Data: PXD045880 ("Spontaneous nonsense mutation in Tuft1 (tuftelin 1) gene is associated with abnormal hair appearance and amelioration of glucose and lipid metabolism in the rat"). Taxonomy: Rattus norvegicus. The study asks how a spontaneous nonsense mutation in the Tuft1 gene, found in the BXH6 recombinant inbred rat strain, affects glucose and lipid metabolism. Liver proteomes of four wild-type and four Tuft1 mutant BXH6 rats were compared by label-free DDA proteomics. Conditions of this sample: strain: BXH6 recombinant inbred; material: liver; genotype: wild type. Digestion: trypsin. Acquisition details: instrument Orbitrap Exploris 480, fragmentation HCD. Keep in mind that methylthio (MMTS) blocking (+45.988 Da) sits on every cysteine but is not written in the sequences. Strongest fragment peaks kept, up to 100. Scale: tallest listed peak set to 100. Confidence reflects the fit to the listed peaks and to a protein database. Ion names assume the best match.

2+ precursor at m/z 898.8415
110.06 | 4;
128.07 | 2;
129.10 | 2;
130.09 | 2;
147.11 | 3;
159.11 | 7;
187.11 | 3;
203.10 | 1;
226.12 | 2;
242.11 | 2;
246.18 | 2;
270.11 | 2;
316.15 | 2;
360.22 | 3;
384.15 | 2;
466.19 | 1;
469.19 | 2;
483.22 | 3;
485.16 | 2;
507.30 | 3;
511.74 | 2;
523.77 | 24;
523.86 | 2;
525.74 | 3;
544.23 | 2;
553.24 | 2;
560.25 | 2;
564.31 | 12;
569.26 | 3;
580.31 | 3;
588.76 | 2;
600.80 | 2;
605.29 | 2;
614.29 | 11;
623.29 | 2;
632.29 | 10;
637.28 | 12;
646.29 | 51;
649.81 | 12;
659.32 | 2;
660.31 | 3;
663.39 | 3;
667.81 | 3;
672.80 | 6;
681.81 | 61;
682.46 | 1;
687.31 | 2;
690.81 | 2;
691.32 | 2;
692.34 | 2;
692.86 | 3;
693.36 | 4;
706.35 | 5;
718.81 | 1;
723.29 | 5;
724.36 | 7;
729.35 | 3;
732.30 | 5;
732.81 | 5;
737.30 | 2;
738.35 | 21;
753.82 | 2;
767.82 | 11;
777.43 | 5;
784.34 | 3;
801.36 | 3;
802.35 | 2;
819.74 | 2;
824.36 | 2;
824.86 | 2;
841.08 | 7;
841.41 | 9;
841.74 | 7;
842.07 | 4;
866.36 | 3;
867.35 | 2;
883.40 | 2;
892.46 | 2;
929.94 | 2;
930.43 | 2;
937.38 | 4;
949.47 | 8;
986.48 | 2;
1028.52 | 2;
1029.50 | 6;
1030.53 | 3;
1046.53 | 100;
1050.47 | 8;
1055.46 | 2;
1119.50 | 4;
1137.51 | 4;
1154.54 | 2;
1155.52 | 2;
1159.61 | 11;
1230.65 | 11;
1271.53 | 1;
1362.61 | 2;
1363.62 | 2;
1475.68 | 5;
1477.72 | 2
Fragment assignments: 129.10 y1-18, 130.09 y1-17, 147.11 y1, 203.10 b2, 723.29 y13^2, 1055.46 y9, 1271.53 y11
Proposed peptides:
* TTCSSSEEDDCISLSK, fairly high, 90%
Mods: only the fixed ones; Elemental formula: C67H113N17O32S4; Error: +3.6 ppm; Explained intensity: 3%; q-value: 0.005; Neutral mass: 1795.668 Da